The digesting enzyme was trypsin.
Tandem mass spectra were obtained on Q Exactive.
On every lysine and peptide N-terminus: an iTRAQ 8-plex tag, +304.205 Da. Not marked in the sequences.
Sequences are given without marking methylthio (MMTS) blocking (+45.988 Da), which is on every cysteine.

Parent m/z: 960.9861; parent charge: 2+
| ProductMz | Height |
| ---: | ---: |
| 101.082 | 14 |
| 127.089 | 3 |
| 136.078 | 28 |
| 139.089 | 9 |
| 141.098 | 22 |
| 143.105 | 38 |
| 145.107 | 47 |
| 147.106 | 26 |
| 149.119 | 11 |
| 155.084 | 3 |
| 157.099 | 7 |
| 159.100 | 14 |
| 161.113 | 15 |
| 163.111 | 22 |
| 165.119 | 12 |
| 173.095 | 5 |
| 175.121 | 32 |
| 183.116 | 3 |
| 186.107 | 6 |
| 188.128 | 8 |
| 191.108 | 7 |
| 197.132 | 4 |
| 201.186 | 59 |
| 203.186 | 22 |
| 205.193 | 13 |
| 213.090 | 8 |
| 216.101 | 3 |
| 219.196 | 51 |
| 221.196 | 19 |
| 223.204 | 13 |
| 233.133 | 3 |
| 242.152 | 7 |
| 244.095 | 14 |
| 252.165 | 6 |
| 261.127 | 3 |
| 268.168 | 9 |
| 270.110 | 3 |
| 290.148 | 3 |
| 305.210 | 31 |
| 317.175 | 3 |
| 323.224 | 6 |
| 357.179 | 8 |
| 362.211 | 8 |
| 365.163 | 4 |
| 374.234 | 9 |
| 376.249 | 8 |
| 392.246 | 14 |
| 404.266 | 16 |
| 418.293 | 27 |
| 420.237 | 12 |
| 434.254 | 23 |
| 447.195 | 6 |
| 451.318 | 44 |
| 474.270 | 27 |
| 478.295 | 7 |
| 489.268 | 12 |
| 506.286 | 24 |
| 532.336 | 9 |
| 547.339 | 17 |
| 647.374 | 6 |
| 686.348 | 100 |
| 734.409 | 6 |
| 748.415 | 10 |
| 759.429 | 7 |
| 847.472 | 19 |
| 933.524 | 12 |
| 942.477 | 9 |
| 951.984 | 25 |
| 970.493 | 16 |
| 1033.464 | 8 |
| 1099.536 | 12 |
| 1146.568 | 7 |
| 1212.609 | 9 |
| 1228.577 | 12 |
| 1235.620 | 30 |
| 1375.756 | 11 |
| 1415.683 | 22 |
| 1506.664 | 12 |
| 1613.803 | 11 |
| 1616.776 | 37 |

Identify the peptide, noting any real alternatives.
SNPATIMTDPDLADR (very strong, 99%)

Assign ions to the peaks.
686.348 [y(6)], 175.121 [y(1)], 1235.620 [b(9)], 474.270 [y(4)], 951.984 [precursor-H2O^2+], 506.286 [b(2)], 1415.683 [y(13)], 392.246 [b(1)], 489.268 [b(2)-NH3], 1613.803 [b(13)-H2O], 1033.464 [y(9)], 478.295 [a(2)], 1146.568 [y(10)], 290.148 [y(2)]